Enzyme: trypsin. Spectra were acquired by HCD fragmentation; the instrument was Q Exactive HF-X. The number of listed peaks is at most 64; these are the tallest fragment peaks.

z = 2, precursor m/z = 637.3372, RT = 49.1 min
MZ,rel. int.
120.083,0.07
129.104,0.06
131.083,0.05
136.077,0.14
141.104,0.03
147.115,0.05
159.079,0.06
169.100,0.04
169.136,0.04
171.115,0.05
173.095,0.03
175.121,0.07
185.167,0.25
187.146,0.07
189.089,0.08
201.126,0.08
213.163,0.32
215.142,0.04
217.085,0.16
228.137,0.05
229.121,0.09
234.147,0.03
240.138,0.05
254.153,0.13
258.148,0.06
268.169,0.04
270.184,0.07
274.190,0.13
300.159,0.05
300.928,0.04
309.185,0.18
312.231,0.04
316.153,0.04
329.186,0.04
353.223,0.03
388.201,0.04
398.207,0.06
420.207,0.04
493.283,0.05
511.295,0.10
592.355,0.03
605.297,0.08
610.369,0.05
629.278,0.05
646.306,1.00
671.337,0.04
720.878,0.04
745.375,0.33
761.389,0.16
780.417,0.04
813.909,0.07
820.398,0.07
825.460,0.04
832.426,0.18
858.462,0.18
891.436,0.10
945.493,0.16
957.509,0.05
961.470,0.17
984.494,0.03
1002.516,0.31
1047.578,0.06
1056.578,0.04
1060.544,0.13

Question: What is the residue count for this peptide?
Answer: 12 residues.

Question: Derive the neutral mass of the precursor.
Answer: The expression (m/z − 1.00728) × 2 evaluates to 1272.660 Da.

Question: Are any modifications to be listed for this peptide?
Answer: No modification to report.

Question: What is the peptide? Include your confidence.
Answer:
#1 GTLGSLVPENMR - 90%

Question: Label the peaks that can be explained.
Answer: 131.08 (a2), 159.08 (b2), 171.12 (int. LG), 175.12 (y1), 187.15 (int. TL-CO), 201.13 (int. SL), 215.14 (int. TL), 240.14 (int. LGS-H2O), 254.15 (b3-H2O), 258.15 (int. LGS), 329.19 (b4), 398.21 (b5-H2O), 420.21 (y3), 511.30 (b6-H2O), 610.37 (b7-H2O), 629.28 (y5-NH3), 646.31 (y5), 745.38 (y6), 858.46 (y7), 945.49 (y8), 1002.52 (y9)
Another precursor seems to contribute: VLVEAGVSEDVR [z=2] - 213.16 (b2), 274.19 (y2), 312.23 (b3), 605.30 (y5), 761.39 (y7), 832.43 (y8), 961.47 (y9), 1060.54 (y10)